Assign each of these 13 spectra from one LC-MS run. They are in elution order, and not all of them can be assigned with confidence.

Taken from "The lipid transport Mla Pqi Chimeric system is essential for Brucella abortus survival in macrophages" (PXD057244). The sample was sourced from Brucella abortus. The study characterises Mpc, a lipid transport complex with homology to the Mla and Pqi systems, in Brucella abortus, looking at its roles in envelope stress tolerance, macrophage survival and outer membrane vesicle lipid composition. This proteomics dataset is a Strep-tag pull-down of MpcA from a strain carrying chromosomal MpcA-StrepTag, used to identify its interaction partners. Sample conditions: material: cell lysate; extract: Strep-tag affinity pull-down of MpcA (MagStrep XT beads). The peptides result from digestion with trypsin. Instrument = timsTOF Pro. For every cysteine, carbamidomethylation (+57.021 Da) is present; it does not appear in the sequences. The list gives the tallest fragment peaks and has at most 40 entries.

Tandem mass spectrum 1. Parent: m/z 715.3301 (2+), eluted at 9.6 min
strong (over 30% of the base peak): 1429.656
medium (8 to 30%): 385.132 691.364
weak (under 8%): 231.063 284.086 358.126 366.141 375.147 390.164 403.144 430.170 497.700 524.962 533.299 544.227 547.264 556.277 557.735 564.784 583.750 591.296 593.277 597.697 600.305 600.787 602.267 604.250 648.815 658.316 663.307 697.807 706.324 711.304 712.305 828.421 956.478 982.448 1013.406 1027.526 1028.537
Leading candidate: DN[Deamidated]ATAQHSADTVAK
Confidence: almost certain
Mass error: -1.7 ppm
Backbone bonds with an ion: 7 of 13
Matched peaks: b2 at 231.06, b3-H2O at 284.09, b4-H2O at 385.13, b4 at 403.14, b10-H2O²⁺ at 497.70, y5 at 533.30, y11-NH3²⁺ at 556.28, y11²⁺ at 564.78, y12-H2O²⁺ at 591.30, y12²⁺ at 600.31, y13-H2O²⁺ at 648.82, y7 at 691.36, parent-H2O²⁺ at 706.32, y8 at 828.42, y9 at 956.48, y10 at 1027.53, y10 13C at 1028.54, parent at 1429.66

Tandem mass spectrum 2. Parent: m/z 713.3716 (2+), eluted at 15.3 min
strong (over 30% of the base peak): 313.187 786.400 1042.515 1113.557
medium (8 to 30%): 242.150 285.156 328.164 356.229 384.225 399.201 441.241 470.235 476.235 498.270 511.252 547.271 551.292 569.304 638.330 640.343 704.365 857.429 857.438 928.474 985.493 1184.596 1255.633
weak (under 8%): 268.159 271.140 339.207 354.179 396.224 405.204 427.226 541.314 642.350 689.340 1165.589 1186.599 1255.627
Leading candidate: AVAAAGGAAPAAAAEEK
Confidence: almost certain
Mass error: +1.9 ppm
Backbone bonds with an ion: 12 of 16
Matched peaks: b3 at 242.15, int(AAAG) at 271.14, int(AAAA) at 285.16, b4 at 313.19, a5 at 356.23, b5 at 384.23, y3 at 405.20, b6 at 441.24, y4 at 476.24, b7 at 498.27, int(PAAAAE) at 511.25, a8 at 541.31, y5 at 547.27, b8-H2O at 551.29, b8 at 569.30, b9 at 640.34, y7 at 689.34, parent-H2O²⁺ at 704.37, y8 at 786.40, y9 at 857.44, y10 at 928.47, y11 at 985.49, y12 at 1042.52, y13 at 1113.56, y14 at 1184.60, y15 at 1255.63

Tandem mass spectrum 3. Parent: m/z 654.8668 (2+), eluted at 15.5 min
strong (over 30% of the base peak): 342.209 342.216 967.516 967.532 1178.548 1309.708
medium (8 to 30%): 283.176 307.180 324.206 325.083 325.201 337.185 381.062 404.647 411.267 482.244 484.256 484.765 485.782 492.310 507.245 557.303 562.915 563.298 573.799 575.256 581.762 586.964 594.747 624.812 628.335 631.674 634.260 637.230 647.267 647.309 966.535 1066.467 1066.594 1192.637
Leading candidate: NKVPALQ[Deamidated]ANPQK
Confidence: less likely
Matched peaks: b3-H2O at 324.21, b3 at 342.22, y9²⁺ at 484.26, y5 at 557.30, y9 at 967.52, y10 at 1066.59

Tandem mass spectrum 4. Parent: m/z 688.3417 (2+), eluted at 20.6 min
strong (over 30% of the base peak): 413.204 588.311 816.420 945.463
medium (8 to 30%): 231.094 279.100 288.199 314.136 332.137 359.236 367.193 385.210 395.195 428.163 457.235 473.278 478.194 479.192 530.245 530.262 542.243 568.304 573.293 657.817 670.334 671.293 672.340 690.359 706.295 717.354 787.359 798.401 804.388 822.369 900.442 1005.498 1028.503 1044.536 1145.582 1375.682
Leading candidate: ETTVEEVN[Deamidated]NAIR
Confidence: highly likely
Other candidates: ETTVEEVNN[Deamidated]AIR - less likely
Positional isomers that this scan does not fully resolve.
Mass error: +4.5 ppm
Backbone bonds with an ion: 8 of 11
Matched peaks (first sequence): b2 at 231.09, y2 at 288.20, b3-H2O at 314.14, y3 at 359.24, b4-H2O at 413.20, y4 at 473.28, b5-H2O at 542.24, y10²⁺ at 573.29, y5 at 588.31, b6-H2O at 671.29, y7-H2O at 798.40, y7 at 816.42, y8 at 945.46, y9 at 1044.54, y10 at 1145.58

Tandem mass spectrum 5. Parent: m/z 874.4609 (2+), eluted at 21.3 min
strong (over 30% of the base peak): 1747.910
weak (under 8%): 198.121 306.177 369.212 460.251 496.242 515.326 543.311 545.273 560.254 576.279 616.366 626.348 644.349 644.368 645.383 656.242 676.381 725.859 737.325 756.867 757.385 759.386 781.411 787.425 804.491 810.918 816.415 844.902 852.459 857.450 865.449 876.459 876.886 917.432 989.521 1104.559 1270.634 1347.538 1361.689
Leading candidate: VSISKEN[Deamidated]TTIVDGAGQK
Confidence: highly likely
Mass error: +4.2 ppm
Backbone bonds with an ion: 7 of 16
Matched peaks: b4-H2O at 369.21, y5 at 460.25, b5 at 515.33, a6 at 616.37, b6-H2O at 626.35, b6 at 644.37, b7 at 759.39, y15²⁺ at 781.41, y8 at 787.43, y16-NH3²⁺ at 816.42, parent-H2O²⁺ at 865.45, y10 at 989.52, y11 at 1104.56, b12-H2O at 1270.63, y13 at 1361.69, parent at 1747.91

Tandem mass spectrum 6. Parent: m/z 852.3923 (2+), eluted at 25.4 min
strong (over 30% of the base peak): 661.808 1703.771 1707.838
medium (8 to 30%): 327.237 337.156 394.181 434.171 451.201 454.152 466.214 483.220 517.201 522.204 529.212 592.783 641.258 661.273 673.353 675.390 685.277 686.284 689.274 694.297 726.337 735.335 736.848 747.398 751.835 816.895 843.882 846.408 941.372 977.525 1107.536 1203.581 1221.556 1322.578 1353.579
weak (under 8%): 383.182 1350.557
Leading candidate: AYFTN[Deamidated]SGSEANDTVVK
Confidence: more likely than not
Matched peaks: y3-H2O at 327.24, b4 at 483.22, y13²⁺ at 661.81, b6 at 685.28, y14-H2O²⁺ at 726.34, y14²⁺ at 735.34, y12 at 1221.56, parent at 1703.77

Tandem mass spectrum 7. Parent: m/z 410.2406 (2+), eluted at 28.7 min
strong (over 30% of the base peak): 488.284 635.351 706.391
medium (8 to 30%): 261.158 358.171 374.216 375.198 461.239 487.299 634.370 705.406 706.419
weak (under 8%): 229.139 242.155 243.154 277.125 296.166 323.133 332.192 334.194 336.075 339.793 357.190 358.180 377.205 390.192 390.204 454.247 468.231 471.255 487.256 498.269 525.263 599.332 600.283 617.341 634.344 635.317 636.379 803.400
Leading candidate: IAFIQ[Deamidated]AR
Confidence: highly likely
Mass error: +2.0 ppm
Backbone bonds with an ion: 4 of 6
Matched peaks: int(FI) at 261.16, b3 at 332.19, y3-H2O at 357.19, y3-NH3 at 358.17, y3 at 375.20, int(FIQ[Deamidated]) at 390.20, int(AFIQ[Deamidated]) at 461.24, y4-NH3 at 471.26, y4 at 488.28, y5 at 635.35, y6 at 706.39

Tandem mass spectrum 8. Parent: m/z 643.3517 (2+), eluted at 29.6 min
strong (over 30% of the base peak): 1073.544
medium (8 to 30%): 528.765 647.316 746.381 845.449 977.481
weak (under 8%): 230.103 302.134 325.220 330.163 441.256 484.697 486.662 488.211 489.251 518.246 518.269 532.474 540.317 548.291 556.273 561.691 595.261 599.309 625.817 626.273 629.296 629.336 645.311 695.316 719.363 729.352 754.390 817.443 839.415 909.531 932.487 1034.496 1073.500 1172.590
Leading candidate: LVPMVVEQTNR
Confidence: almost certain
Mass error: +2.2 ppm
Backbone bonds with an ion: 5 of 10
Matched peaks: b4 at 441.26, y4 at 518.27, y9-NH3²⁺ at 528.77, b5 at 540.32, y5-H2O at 629.30, y5 at 647.32, y6-NH3 at 729.35, y6 at 746.38, y7 at 845.45, y9 at 1073.54

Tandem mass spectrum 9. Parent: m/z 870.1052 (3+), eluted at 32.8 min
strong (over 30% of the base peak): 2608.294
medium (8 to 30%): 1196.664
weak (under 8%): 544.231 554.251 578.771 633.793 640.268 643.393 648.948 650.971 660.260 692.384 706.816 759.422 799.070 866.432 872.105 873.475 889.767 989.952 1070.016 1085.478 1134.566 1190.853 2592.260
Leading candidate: VN[Deamidated]AGPNHQHEAQQPEVLDVAALNR
Confidence: less likely
Other candidates: VNAGPN[Deamidated]HQHEAQQPEVLDVAALNR - less likely
Positional isomers that this scan does not fully resolve.
Matched peaks (first sequence): b6 at 554.25, b11²⁺ at 578.77, b12-H2O²⁺ at 633.79, y6 at 643.39, b13²⁺ at 706.82, b10 at 1085.48, y11 at 1196.66, parent at 2608.29

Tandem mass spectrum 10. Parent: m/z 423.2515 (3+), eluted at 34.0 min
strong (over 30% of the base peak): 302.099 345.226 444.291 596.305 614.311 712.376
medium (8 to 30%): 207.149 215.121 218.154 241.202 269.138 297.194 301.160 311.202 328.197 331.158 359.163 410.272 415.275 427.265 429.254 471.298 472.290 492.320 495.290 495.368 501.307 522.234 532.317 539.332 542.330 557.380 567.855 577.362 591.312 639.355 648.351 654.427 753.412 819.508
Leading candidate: N[Deamidated]GELKAPIVIGR
Confidence: highly likely
Mass error: +2.4 ppm
Backbone bonds with an ion: 5 of 11
Matched peaks: int(KAP) at 297.19, b3 at 302.10, y3-NH3 at 328.20, y3 at 345.23, y4-NH3 at 427.27, y4 at 444.29, y10-H2O²⁺ at 539.33, y5 at 557.38, y11-H2O²⁺ at 567.86, b6-H2O at 596.31, b6 at 614.31, y6 at 654.43

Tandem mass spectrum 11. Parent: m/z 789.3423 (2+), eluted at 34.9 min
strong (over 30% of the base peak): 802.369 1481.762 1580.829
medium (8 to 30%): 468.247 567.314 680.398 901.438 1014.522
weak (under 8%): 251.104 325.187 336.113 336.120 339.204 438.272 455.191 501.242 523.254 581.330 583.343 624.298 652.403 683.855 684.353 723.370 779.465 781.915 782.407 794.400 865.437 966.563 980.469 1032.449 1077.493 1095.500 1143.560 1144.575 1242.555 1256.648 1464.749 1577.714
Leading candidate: DYGFDDAAVTN[Deamidated]NFK
Confidence: about even
Other candidates: DYGFDDAAVTNN[Deamidated]FK - about even
Positional isomers that this scan does not fully resolve.
Matched peaks (first sequence): a2 at 251.10, b3 at 336.12, y4 at 523.25, y5 at 624.30, y6 at 723.37, y7 at 794.40, y8 at 865.44, y9 at 980.47, y10-H2O at 1077.49, y10 at 1095.50, y11 at 1242.56

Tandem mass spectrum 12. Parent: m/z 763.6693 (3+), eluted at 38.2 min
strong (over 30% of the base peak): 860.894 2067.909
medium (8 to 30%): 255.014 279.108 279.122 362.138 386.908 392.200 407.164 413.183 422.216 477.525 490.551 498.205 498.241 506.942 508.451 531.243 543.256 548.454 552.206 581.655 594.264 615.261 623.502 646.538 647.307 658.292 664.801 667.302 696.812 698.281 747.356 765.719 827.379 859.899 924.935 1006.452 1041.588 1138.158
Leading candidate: GYGYEPFFVEGSEPADMHQ[Deamidated]K
Confidence: less likely
Other candidates: GYGYEPFFVEGSEPADMHQK selected as M+1 - less likely
A deamidated peptide is hard to tell from a heavier isotope of the unmodified one.
Matched peaks (first sequence): b5-H2O at 552.21, y11²⁺ at 615.26, y12²⁺ at 664.80, y7 at 827.38, y17²⁺ at 1006.45

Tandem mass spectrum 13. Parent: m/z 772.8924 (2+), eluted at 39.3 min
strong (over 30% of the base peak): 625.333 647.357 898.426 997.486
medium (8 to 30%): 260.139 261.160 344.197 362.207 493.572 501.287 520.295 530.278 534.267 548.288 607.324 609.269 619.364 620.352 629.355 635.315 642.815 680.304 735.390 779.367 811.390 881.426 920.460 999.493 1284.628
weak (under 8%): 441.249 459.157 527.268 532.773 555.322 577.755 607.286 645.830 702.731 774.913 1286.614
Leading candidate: LFTWVSGEPHTAVT
Confidence: highly likely
Mass error: +2.0 ppm
Backbone bonds with an ion: 6 of 13
Matched peaks: b2 at 261.16, b3-H2O at 344.20, b3 at 362.21, a4 at 520.30, b4-H2O at 530.28, b4 at 548.29, y6-H2O at 607.32, a5 at 619.36, y6 at 625.33, b5-H2O at 629.36, y12²⁺ at 642.82, b5 at 647.36, y8 at 811.39, y9 at 898.43, b8 at 920.46, y10 at 997.49, b9-H2O at 999.49, y12 at 1284.63